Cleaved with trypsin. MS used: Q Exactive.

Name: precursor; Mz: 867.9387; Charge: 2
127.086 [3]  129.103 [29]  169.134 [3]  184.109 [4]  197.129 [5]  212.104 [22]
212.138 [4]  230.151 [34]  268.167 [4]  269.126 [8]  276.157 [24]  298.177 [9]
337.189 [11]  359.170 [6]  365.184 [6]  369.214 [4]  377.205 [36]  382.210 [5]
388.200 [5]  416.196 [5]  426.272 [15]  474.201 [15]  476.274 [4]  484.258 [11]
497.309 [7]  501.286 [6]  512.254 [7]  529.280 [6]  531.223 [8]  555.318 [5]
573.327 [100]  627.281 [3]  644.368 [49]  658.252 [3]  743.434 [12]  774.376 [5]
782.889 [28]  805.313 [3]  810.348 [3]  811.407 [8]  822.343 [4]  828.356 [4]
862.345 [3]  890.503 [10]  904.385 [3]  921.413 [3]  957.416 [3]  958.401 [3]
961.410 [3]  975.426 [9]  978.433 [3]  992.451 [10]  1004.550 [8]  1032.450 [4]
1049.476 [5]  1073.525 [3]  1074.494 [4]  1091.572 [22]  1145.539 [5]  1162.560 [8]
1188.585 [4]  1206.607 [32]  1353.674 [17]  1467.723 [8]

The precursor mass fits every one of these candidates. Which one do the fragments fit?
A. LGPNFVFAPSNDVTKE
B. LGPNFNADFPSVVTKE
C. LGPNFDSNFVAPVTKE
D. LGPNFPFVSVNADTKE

Candidate C. b and y ions matched to peaks: 11 for A, 12 for B, 19 for C and 10 for D.

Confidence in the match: 0.99
Labelled peaks: 573.33 [y5], 644.37 [y6], 377.21 [y3], 230.15 [int TK], 1206.61 [y11], 782.89 [y14(2+)], 276.16 [y2], 212.10 [int PN], 1091.57 [y10], 1353.67 [y12], 426.27 [int PVTK], 474.20 [int PNFD], 743.43 [y7], 890.50 [y8], 992.45 [b9], 298.18 [int PVT], 975.43 [b9-NH3], 1162.56 [b11], 269.13 [int GPN], 1467.72 [y13], 811.41 [y15(2+)], 1004.55 [y9], 512.25 [b5-NH3], 501.29 [a5], 365.18 [b4-NH3], 529.28 [b5], 416.20 [int GPNF], 1145.54 [b11-NH3], 555.32 [y5-H2O], 774.38 [y14-NH3(2+)], 197.13 [int PV], 382.21 [b4], 184.11 [int PN-CO], 369.21 [int APVT], 1074.49 [b10-NH3], 828.36 [b8-NH3], 476.27 [y4], 268.17 [b3], 1188.59 [y11-H2O], 627.28 [b6-NH3], 169.13 [int PV-CO]